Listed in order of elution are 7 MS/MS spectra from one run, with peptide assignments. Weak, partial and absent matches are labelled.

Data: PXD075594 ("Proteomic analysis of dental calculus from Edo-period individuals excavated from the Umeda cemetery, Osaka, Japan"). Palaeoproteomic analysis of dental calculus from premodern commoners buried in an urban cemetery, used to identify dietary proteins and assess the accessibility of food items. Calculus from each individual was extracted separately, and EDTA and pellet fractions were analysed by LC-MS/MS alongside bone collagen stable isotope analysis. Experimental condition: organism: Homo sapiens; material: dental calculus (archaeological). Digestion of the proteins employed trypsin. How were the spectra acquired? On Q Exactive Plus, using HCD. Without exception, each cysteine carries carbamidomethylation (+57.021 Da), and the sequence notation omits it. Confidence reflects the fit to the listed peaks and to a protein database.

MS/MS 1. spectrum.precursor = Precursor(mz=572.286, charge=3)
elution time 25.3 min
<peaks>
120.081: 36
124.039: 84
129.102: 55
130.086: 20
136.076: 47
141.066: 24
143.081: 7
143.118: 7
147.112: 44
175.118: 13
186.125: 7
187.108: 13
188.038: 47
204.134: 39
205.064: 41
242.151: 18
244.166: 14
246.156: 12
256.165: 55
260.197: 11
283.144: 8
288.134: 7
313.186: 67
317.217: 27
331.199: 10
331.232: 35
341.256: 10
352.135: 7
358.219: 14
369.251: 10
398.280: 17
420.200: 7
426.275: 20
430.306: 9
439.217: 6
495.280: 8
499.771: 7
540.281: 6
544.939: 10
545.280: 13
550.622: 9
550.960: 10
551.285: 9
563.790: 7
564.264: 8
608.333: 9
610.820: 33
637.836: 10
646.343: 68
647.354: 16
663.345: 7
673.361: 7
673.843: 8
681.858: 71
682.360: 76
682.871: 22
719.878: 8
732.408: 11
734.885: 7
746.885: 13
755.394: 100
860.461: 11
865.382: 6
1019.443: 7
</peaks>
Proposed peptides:
#1 GM[Oxidation]FAAGYRVHQHRPA picked at isotope +1	0.90
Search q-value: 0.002
Fragment assignments:
120.081: F immonium
136.076: Y immonium
141.066: b2-CH4SO
187.108: y2
205.064: b2
288.134: b3-CH4SO
352.135: b3
550.622: precursor-CH4SO^3+
550.960: precursor-CH4SO^3+ isotope
608.333: y5
610.820: y10^2+
637.836: y11-NH3^2+
646.343: y11^2+
681.858: y12^2+
682.360: y12^2+ isotope
746.885: y13-NH3^2+
755.394: y13^2+

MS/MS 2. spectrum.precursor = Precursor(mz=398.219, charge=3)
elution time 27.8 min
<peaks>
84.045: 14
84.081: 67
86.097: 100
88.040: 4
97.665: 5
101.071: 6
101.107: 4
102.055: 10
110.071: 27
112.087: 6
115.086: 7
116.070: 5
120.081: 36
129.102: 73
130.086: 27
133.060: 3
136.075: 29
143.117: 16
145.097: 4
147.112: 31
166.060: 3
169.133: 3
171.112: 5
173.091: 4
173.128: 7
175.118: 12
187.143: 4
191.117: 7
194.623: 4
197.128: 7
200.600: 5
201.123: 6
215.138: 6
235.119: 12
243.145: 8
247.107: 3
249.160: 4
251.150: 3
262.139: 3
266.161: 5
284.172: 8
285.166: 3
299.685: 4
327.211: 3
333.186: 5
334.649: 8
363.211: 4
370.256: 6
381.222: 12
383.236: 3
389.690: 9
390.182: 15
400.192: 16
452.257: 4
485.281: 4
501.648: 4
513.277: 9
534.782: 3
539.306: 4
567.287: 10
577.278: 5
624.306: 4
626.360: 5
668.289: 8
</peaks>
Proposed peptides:
#1 DQRILDAPHK	0.99
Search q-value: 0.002
Fragment assignments:
84.045: Q-NH3 immonium
84.081: K-NH3 immonium
86.097: L/I immonium
88.040: a1
101.071: Q immonium
101.107: K immonium
110.071: H immonium
112.087: R-NH3 immonium
129.102: y1-H2O
130.086: y1-NH3
147.112: y1
191.117: y3^2+
200.600: b3^2+
266.161: y2-H2O
284.172: y2
363.211: y3-H2O
381.222: y3
400.192: b3
452.257: y4
485.281: a4
513.277: b4
539.306: y9^2+
567.287: y5
626.360: b5

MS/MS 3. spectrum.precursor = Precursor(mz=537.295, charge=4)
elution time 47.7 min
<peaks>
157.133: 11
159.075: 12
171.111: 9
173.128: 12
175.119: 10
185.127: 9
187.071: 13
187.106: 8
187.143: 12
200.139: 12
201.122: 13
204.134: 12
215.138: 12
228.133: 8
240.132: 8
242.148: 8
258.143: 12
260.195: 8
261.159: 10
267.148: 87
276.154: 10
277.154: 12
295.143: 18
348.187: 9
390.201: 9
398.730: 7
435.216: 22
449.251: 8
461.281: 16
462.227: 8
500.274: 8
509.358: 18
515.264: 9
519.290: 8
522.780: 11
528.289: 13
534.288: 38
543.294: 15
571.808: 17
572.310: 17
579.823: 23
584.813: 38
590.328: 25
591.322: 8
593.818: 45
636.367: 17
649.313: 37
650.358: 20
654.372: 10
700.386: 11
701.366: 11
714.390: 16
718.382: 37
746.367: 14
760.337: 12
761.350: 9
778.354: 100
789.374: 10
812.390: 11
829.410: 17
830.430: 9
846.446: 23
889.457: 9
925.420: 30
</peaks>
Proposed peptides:
#1 RRPAAPFTTSTLQQEASRK picked at isotope +1	0.90
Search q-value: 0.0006
Fragment assignments:
240.132: y6^3+
398.730: b7^2+
449.251: b8^2+
461.281: y4
534.288: b10-H2O^2+
543.294: b10^2+
572.310: y5-H2O
584.813: b11-H2O^2+
590.328: y5
593.818: b11^2+
650.358: b12^2+
701.366: y6-NH3
714.390: b13^2+
718.382: y6
829.410: y7-NH3
846.446: y7

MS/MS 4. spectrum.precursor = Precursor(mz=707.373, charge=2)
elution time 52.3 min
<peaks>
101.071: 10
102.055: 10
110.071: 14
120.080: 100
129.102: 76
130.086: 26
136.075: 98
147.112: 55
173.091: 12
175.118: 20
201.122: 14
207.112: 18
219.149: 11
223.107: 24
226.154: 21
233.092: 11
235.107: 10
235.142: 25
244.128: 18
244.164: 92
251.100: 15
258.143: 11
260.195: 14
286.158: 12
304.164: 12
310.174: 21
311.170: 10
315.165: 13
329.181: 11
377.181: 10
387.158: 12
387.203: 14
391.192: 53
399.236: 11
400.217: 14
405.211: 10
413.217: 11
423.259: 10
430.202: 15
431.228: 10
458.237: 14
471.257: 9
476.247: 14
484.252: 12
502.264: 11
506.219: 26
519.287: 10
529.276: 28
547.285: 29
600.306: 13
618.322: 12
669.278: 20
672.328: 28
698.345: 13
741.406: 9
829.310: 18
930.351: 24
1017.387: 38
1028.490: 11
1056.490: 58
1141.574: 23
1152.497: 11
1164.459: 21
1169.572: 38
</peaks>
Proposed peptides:
#1 RDDLATPGTELPK picked at isotope +1	0.80
Fragment assignments:
102.055: E immonium
129.102: y1-H2O
130.086: y1-NH3
147.112: y1
226.154: y2-H2O
244.164: y2
387.158: b3
413.217: y8-NH3^2+
672.328: b6
741.406: y7
1028.490: a10
1056.490: b10
1141.574: a11
1169.572: b11

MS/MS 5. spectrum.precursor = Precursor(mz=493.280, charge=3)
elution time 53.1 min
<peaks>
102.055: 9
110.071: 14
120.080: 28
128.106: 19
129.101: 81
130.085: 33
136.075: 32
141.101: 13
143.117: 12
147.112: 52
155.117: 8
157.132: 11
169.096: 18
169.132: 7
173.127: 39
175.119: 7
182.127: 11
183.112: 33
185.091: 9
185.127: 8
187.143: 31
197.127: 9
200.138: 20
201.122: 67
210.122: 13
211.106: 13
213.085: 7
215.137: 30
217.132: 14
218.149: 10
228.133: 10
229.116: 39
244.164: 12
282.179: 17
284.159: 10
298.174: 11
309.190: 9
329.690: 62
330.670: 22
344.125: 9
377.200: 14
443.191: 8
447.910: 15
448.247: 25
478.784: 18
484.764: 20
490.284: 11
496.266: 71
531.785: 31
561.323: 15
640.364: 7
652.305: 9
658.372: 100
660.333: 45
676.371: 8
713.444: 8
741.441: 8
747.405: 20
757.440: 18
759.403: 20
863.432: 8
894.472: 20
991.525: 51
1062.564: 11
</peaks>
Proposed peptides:
#1 VTTLAPFASRGTQK picked at isotope +1	0.99
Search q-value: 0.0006
Fragment assignments:
120.080: F immonium
129.101: y1-H2O
130.085: y1-NH3
141.101: int. AP-CO
147.112: y1
157.132: int. LA-CO
169.096: int. AP
173.127: a2
183.112: b2-H2O
185.127: int. LA
187.143: int. TL-CO
197.127: int. TL-H2O
201.122: b2
215.137: int. TL
282.179: int. LAP
284.159: b3-H2O
496.266: y9^2+
531.785: y10^2+
676.371: y6
747.405: y7
894.472: y8
991.525: y9
1062.564: y10

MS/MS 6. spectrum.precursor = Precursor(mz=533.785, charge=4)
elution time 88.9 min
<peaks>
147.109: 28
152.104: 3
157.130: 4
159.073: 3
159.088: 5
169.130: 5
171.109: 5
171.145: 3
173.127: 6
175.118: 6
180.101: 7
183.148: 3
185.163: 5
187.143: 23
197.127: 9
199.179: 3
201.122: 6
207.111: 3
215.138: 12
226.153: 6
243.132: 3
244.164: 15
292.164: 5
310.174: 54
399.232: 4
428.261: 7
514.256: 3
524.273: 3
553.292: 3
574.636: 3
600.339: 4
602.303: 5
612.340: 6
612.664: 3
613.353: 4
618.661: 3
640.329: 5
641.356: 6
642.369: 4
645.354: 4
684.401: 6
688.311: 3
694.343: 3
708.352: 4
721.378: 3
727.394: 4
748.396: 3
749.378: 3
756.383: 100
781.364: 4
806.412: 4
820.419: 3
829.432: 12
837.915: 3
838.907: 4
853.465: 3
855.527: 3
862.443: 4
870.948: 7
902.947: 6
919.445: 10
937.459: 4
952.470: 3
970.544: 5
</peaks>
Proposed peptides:
#1 LTLM[Oxidation]SESLRN[Deamidated]DGRIWVPK	0.80
Fragment assignments:
147.109: y1
159.088: W immonium
187.143: a2
197.127: b2-H2O
215.138: b2
226.153: y2-H2O
244.164: y2
428.261: y7^2+
524.273: b9^2+
553.292: y14^3+
602.303: y15^3+
612.340: y10-H2O^2+
820.419: y14-H2O^2+
829.432: y14^2+
870.948: y15-CH4SO^2+
902.947: y15^2+
970.544: y8

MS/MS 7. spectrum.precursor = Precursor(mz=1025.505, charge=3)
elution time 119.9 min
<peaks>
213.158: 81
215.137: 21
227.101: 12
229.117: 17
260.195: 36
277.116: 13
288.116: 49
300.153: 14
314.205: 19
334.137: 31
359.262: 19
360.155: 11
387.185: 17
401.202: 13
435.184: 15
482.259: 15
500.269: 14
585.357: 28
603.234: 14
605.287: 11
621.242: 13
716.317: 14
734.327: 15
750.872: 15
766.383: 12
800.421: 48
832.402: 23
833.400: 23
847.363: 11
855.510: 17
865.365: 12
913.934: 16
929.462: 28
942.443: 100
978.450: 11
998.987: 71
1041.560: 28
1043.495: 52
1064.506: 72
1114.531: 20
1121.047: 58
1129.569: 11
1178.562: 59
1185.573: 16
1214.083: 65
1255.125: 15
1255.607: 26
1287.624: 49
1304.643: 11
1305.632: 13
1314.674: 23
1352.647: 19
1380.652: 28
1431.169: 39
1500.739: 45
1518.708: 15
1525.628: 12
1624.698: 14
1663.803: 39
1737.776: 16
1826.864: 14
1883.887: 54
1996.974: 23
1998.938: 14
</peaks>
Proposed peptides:
#1 VLTGEFADLMLGYYGECLGERNPEVIK picked at isotope +1	0.99
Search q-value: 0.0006
Fragment assignments:
213.158: b2
215.137: int. LT
227.101: int. PE
229.117: int. DL
260.195: y2
277.116: int. EF
288.116: int. TGE
300.153: int. ADL
314.205: b3
334.137: int. GEF
359.262: y3
360.155: int. DLM
401.202: int. LTGE
435.184: int. TGEF
482.259: b5-H2O
500.269: b5
585.357: y5
750.872: y13^2+
832.402: y14^2+
833.400: b8
913.934: y15^2+
942.443: y16^2+
998.987: y17^2+
1041.560: y9
1064.506: y18^2+
1121.047: y19^2+
1178.562: y20^2+
1214.083: y21^2+
1287.624: y22^2+
1314.674: y11
1380.652: y24^2+
1431.169: y25^2+
1500.739: y13
1663.803: y14
1826.864: y15
1883.887: y16
1996.974: y17